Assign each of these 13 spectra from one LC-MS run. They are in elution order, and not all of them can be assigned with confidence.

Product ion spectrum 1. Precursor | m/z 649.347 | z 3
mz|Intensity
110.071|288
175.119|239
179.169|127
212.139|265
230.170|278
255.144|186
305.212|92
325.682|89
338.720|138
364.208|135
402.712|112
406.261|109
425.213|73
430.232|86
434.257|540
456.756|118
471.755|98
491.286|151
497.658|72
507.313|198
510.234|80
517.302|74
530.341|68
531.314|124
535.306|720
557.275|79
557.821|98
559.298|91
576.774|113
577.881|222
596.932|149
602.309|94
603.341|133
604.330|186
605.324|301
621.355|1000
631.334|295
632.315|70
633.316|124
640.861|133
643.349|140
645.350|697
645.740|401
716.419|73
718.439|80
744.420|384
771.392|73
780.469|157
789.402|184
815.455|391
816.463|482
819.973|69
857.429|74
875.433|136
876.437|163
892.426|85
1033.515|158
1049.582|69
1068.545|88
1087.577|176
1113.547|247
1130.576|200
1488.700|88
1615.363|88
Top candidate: [+304.2071]-PENVAPRSGATAGAAGGR at M+3
Conf.: leaning
Alternative assignments: none in contention
Observed mass: 1945.019 Da (M+3 peak)
Peak annotations: 645.350 -> b3 | 816.463 -> b5 isotope | 815.455 -> b5 | 744.420 -> b4 | 175.119 -> y1 | 876.437 -> y11 isotope | 875.433 -> y11 | 531.314 -> b2 | 305.212 -> intact tag | 559.298 -> y7 | 857.429 -> y11-H2O | 771.392 -> y17 2+

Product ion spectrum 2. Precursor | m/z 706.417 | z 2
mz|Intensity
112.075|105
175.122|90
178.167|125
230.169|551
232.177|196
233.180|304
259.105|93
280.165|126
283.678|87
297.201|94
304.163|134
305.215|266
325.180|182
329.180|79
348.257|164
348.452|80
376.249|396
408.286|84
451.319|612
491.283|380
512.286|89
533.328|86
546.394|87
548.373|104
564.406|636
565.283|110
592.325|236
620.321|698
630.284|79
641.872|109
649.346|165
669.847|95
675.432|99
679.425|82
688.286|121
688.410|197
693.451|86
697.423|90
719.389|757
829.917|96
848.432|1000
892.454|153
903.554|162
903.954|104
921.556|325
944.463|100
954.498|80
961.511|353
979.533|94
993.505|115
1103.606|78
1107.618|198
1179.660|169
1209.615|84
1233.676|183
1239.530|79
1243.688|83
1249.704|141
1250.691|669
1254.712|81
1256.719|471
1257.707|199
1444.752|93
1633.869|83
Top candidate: [+304.2071]-ADEVELK[+304.2071]
Conf.: confident
Alternative assignments: none in contention
Protein: Collagen alpha-1(XII) chain (COL12A1, Q99715); Position in protein: 1338-1344; Observed mass: 1410.819 Da
Peak annotations: 848.432 -> b5 | 719.389 -> b4 | 620.321 -> b3 | 564.406 -> y2 | 451.319 -> y1 | 376.249 -> b1 | 491.283 -> b2 | 961.511 -> b6 | 921.556 -> y5 | 305.215 -> intact tag | 592.325 -> a3 | 348.257 -> a1 | 903.554 -> y5-H2O | 675.432 -> y3-H2O | 697.423 -> precursor-H2O 2+ | 546.394 -> y2-H2O | 693.451 -> y3

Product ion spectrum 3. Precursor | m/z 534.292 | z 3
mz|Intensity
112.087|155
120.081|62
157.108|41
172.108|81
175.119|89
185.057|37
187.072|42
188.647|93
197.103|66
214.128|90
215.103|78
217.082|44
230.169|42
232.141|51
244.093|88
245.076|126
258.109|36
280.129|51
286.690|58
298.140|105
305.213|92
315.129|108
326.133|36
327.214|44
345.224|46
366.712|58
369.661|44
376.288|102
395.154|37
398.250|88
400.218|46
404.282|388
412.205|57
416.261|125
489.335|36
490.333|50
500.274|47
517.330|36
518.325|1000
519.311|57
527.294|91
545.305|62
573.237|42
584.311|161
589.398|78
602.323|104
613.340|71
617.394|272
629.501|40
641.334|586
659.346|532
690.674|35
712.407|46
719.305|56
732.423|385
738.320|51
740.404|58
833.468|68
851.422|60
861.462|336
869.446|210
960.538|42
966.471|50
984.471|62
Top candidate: [+304.2071]-VNVDEVGGE[-18.0106]ALGR
Conf.: leaning
Alternative assignments: none in contention
Observed mass: 1599.854 Da
Peak annotations: 518.325 -> b2 | 641.334 -> y7 | 404.282 -> b1 | 732.423 -> b4 | 861.462 -> b5 | 617.394 -> b3 | 869.446 -> y9 | 584.311 -> y6 | 112.087 -> imm(R-NH3) | 245.076 -> int DE | 416.261 -> y4 | 376.288 -> a1 | 305.213 -> intact tag | 527.294 -> y5 | 214.128 -> y2-H2O | 175.119 -> y1 | 398.250 -> y4-H2O | 215.103 -> int VD | 589.398 -> a3 | 833.468 -> a5 | 984.471 -> y10 | 740.404 -> y8 | 232.141 -> y2 | 966.471 -> y10-H2O | 490.333 -> a2 | 345.224 -> y3 | 327.214 -> y3-H2O | 217.082 -> int DE-CO | 960.538 -> b6 | 157.108 -> y1-H2O

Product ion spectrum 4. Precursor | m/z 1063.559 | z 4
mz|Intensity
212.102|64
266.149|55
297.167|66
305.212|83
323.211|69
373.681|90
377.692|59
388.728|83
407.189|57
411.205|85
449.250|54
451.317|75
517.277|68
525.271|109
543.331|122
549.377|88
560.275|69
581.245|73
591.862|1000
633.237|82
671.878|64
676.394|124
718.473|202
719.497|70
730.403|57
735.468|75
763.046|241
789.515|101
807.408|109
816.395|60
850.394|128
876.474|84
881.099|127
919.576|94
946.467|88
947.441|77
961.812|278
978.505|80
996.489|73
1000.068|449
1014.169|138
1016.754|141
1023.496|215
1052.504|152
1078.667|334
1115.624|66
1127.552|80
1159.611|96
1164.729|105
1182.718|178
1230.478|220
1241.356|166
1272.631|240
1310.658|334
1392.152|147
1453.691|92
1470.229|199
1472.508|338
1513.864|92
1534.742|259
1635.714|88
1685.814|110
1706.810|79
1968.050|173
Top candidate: [+304.2071]-LASAEDSAPADK[+304.2071]DEDEPPGHLQGEPPAQAPVAK[+304.2071] at M+1
Conf.: fairly confident
Alternative assignments: none in contention
Protein: Coiled-coil and C2 domain-containing protein 1B (CC2D1B, Q5T0F9); Position in protein: 472-504; Observed mass: 4250.207 Da (M+1 peak)
Peak annotations: 591.862 -> y9 2+ | 1534.742 -> b24 2+ | 1023.496 -> b24 3+ | 718.473 -> y4 | 1470.229 -> b23 2+ | 1182.718 -> y9 | 881.099 -> b20 3+ | 543.331 -> y8 2+ | 789.515 -> y5 | 305.212 -> intact tag | 978.505 -> b7 | 451.317 -> y1 | 996.489 -> b14-NH3 2+ | 266.149 -> int PPA

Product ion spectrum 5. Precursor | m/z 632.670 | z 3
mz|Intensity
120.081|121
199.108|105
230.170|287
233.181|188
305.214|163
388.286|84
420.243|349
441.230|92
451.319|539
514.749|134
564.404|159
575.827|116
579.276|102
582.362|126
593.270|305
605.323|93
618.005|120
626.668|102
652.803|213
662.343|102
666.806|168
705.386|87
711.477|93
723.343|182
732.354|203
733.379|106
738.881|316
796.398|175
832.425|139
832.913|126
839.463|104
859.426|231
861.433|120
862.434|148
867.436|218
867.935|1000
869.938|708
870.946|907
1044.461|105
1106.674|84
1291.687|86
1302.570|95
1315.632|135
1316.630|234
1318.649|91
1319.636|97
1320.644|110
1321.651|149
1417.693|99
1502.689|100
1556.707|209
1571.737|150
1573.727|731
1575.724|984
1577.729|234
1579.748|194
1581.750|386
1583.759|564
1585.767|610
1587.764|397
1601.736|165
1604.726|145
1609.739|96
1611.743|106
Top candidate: [+304.2071]-DNAGAATEEFIK[+304.2071] + a sodium ion in place of a proton (+21.982 Da) (site open)
Conf.: tentative
Alternative assignments: none in contention
Observed mass: 1894.988 Da
Peak annotations: 451.319 -> y1 | 420.243 -> b1 | 738.881 -> y11 2+ | 305.214 -> intact tag | 564.404 -> y2 | 120.081 -> imm(F) | 733.379 -> b5 | 662.343 -> b4 | 626.668 -> precursor-H2O 3+ | 605.323 -> b3 | 711.477 -> y3 | 705.386 -> a5 | 1291.687 -> y9

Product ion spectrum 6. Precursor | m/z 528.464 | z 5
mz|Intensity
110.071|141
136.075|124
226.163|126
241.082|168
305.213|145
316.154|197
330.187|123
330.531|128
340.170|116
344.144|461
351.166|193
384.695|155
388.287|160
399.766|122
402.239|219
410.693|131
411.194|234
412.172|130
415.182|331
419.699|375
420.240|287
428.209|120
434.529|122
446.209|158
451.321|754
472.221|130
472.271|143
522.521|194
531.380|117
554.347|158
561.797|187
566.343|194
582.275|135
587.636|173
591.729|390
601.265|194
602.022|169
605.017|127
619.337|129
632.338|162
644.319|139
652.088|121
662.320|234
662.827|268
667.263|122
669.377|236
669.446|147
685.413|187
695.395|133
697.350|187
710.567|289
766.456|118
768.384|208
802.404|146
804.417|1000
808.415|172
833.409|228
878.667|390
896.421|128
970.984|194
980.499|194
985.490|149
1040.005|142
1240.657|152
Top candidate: [+304.2071]-DYNASASTISPPSSMEEDK[+304.2071] at M+1
Conf.: fairly confident
Alternative assignments: none in contention
Protein: Microtubule-associated protein 1B (MAP1B, P46821); Position in protein: 1199-1217; Observed mass: 2637.284 Da (M+1 peak)
Peak annotations: 451.321 -> y1 | 420.240 -> b1 | 662.827 -> y9 2+ isotope | 662.320 -> y9 2+ | 768.384 -> b4 | 970.984 -> y16 2+ | 566.343 -> y2 | 697.350 -> b3 | 305.213 -> intact tag | 695.395 -> y3 | 226.163 -> y1 2+ | 136.075 -> imm(Y)

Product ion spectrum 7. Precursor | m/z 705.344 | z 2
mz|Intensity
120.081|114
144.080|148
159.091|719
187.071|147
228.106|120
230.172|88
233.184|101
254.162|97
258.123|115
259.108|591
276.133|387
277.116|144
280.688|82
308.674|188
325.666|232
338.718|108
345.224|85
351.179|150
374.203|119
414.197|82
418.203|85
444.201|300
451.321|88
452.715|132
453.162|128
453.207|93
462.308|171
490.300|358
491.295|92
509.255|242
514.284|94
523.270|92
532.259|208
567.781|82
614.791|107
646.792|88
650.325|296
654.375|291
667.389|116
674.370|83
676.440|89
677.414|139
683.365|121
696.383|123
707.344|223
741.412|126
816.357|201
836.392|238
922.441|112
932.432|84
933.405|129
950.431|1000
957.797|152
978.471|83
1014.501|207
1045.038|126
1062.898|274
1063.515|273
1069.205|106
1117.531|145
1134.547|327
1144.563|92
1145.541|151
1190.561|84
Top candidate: [+304.2071]-GQC[+57.0215]GENLAWA
Conf.: confident
Alternative assignments: none in contention
Protein: Golgi-associated plant pathogenesis-related protein 1 (GLIPR2, Q9H4G4); Position in protein: 61-70; Observed mass: 1408.673 Da
Peak annotations: 950.431 -> b6 | 159.091 -> imm(W) | 276.133 -> y2 | 490.300 -> b2 | 1134.547 -> b8 | 650.325 -> b3 | 1063.515 -> b7 | 836.392 -> b5 | 707.344 -> b4 | 462.308 -> a2 | 1117.531 -> b8-NH3 | 933.405 -> b6-NH3 | 258.123 -> y2-H2O | 922.441 -> a6 | 932.432 -> b6-H2O | 414.197 -> int GENL

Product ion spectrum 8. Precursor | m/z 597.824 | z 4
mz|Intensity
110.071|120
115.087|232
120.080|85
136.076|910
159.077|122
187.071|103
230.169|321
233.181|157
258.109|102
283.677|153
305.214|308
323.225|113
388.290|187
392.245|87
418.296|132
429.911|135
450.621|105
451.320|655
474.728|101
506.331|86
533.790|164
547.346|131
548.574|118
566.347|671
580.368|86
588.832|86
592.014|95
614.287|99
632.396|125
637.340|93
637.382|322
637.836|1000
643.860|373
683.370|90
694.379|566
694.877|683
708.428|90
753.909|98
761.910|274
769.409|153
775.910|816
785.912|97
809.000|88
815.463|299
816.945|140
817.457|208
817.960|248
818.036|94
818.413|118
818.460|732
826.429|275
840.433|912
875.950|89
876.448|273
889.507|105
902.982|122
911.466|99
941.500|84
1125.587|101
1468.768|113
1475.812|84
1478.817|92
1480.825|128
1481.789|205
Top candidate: [+304.2071]-LQDNVREDLYEAADK[+304.2071] at M+1
Conf.: confident
Alternative assignments: none in contention
Protein: Prostaglandin E synthase 2 (PTGES2, Q9H7Z7); Position in protein: 299-313; Observed mass: 2387.267 Da (M+1 peak)
Peak annotations: 637.836 -> b8 2+ | 840.433 -> b11 2+ | 136.076 -> imm(Y) | 775.910 -> b10 2+ | 694.877 -> b9 2+ isotope | 566.347 -> y2 | 451.320 -> y1 | 694.379 -> b9 2+ | 637.382 -> y3 | 305.214 -> intact tag | 876.448 -> b12 2+ isotope | 283.677 -> y2 2+ | 418.296 -> b1 | 159.077 -> int AD-CO | 187.071 -> int AD | 258.109 -> int AAD | 911.466 -> b13 2+ | 708.428 -> y4 | 875.950 -> b12 2+

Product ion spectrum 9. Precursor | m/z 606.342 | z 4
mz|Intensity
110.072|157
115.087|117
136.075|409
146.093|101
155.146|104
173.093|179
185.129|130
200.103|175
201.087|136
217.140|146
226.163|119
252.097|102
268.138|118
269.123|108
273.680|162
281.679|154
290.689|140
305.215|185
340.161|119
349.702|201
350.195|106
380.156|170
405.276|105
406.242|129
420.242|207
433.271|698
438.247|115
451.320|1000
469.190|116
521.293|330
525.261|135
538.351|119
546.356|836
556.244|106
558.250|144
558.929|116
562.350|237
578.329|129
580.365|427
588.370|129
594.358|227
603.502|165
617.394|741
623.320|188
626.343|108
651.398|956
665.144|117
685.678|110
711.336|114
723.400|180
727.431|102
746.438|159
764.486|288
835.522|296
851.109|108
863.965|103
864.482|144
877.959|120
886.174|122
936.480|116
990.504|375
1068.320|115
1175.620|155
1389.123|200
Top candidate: [+304.2071]-QLAEEDLAQ[+0.9840]QRALAEK[+304.2071]
Conf.: tentative
Alternative assignments: [+304.2071]-QLAEEDLAQQ[+0.9840]RALAEK[+304.2071] [doubtful]; [+304.2071]-QLAEEDLAQQRALAEK[+304.2071] at M+1 [doubtful]
Either deamidation, or the instrument picked a heavier isotope.
Protein: Plectin (PLEC, Q15149); Position in protein: 2432-2447; Observed mass: 2421.339 Da
Peak annotations for the leading candidate: 451.320 -> y1 | 651.398 -> y3 | 546.356 -> b2 | 617.394 -> b3 | 433.271 -> b1 | 580.365 -> y2 | 990.504 -> b6 | 835.522 -> y5 | 764.486 -> y4 | 562.350 -> y2-H2O | 305.215 -> intact tag | 173.093 -> int AE-CO | 746.438 -> b4 | 281.679 -> y2-H2O 2+ | 290.689 -> y2 2+ | 201.087 -> int AE | 185.129 -> int LA | 877.959 -> b13-NH3 2+ | 226.163 -> y1 2+ | 626.343 -> y14 3+ | 405.276 -> a1

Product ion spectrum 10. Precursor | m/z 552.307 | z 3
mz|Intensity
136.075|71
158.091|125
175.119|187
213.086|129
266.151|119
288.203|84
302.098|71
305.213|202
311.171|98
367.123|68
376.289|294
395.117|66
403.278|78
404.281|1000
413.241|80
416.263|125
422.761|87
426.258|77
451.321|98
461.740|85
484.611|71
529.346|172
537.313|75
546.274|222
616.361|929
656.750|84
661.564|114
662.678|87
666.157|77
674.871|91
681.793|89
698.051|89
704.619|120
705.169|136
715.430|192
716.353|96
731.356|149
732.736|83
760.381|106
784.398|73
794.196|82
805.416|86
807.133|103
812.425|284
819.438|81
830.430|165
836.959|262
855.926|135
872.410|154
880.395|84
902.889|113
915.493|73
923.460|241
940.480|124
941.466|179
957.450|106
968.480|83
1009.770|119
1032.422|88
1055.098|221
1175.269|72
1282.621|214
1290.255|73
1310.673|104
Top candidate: [+304.2071]-VPDVQD[-18.0106]GELQLR
Conf.: tentative
Alternative assignments: [+304.2071]-VPDVQDGE[-18.0106]LQLR [doubtful]
The peaks do not settle the modification site.
Protein: Isoform 3 of Plectin (PLEC, Q15149-3); Position in protein: 292-303; Observed mass: 1653.899 Da
Peak annotations for the leading candidate: 404.281 -> b1 | 616.361 -> b3 | 376.289 -> a1 | 812.425 -> y7 | 923.460 -> y8-NH3 | 305.213 -> intact tag | 715.430 -> b4 | 175.119 -> y1 | 529.346 -> y4 | 213.086 -> int PD | 158.091 -> y1-NH3 | 416.263 -> y3 | 940.480 -> y8 | 461.740 -> y8-H2O 2+ | 288.203 -> y2

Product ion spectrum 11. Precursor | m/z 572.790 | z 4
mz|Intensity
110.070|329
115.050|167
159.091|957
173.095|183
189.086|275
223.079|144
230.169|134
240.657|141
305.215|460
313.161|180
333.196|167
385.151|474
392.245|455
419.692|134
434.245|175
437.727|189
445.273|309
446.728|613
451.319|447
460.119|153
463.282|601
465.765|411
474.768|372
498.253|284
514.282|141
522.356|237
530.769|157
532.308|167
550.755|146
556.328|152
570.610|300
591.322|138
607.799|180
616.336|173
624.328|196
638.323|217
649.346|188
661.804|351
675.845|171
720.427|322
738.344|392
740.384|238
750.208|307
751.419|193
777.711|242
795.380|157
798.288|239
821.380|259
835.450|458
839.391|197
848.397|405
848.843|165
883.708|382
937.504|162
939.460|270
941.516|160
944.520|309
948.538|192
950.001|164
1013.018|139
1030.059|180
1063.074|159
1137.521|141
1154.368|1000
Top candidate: [+304.2071]-SAC[+57.0215]DTVDTWLDDT[-18.0106]AK[+304.2071]
Conf.: tentative
Alternative assignments: [+304.2071]-SAC[+57.0215]DTVDTWLDD[-18.0106]TAK[+304.2071] [doubtful]; [+304.2071]-SAC[+57.0215]DTVDTWLD[-18.0106]DTAK[+304.2071] [doubtful]
The peaks do not settle the modification site.
Protein: Cytoplasmic dynein 1 heavy chain 1 (DYNC1H1, Q14204); Position in protein: 4214-4228; Observed mass: 2287.131 Da
Peak annotations for the leading candidate: 159.091 -> imm(W) | 463.282 -> b2 | 305.215 -> intact tag | 835.450 -> y5 | 392.245 -> b1 | 451.319 -> y1 | 465.765 -> y6-H2O 2+ | 738.344 -> b4 | 474.768 -> y6 2+ | 720.427 -> y4 | 445.273 -> b2-H2O | 821.380 -> b5-H2O | 522.356 -> y2 | 839.391 -> b5 | 948.538 -> y6 | 675.845 -> y9 2+

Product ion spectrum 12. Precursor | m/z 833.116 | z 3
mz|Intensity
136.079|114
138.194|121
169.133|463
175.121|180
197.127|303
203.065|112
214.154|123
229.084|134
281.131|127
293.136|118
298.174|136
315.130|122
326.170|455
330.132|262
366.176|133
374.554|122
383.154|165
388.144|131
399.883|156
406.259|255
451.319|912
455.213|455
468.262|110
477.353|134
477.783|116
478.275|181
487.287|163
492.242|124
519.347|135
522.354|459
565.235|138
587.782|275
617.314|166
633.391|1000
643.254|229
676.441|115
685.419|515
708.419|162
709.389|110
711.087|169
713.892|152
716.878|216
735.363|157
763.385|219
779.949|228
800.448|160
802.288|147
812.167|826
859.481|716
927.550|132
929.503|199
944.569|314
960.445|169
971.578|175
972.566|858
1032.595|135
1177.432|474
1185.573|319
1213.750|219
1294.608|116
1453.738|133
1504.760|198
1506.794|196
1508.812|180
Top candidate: [+304.2071]-TINPELPVEEAAEDYAK[+304.2071]
Conf.: confident
Alternative assignments: none in contention
Protein: 6-phosphogluconolactonase (PGLS, O95336); Position in protein: 112-128; Observed mass: 2496.326 Da
Peak annotations: 633.391 -> b3 | 451.319 -> y1 | 972.566 -> b6 | 859.481 -> b5 | 685.419 -> y3 | 522.354 -> y2 | 326.170 -> int PVE | 455.213 -> int PVEE | 944.569 -> a6 | 406.259 -> b1 | 763.385 -> y11 2+ | 929.503 -> y5 | 800.448 -> y4 | 519.347 -> b2 | 136.079 -> imm(Y)

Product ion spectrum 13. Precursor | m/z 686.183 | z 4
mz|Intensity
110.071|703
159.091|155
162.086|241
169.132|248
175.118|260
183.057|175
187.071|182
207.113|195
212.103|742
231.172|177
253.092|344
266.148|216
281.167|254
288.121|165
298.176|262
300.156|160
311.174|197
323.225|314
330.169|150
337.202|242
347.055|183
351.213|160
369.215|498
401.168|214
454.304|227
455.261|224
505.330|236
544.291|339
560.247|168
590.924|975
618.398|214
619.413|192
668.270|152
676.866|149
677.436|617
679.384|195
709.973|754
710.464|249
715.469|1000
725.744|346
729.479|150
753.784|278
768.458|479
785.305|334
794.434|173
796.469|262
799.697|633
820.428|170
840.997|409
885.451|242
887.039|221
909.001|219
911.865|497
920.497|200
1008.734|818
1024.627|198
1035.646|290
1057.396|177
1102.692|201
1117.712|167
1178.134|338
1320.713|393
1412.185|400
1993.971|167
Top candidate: [+304.2071]-TVPLPNVPSIALPSK[+304.2071]PAK[+304.2071]
Conf.: tentative
Alternative assignments: none in contention
Observed mass: 2740.703 Da
Peak annotations: 715.469 -> b4 | 710.464 -> y8 2+ | 505.330 -> b2 | 618.398 -> y6 2+ | 619.413 -> y3

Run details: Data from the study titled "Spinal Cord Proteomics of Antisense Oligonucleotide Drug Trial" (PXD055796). The sample comes from Homo sapiens. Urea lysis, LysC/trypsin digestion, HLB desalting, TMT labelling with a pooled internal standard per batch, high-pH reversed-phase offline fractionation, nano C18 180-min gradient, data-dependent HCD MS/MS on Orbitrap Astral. The sample: run type: fraction series; material: spinal cord tissue; extract: high-pH reversed-phase peptide fraction; fraction: 54. The proteins were cleaved with trypsin. MS instrument: Orbitrap Astral | fragmentation: HCD.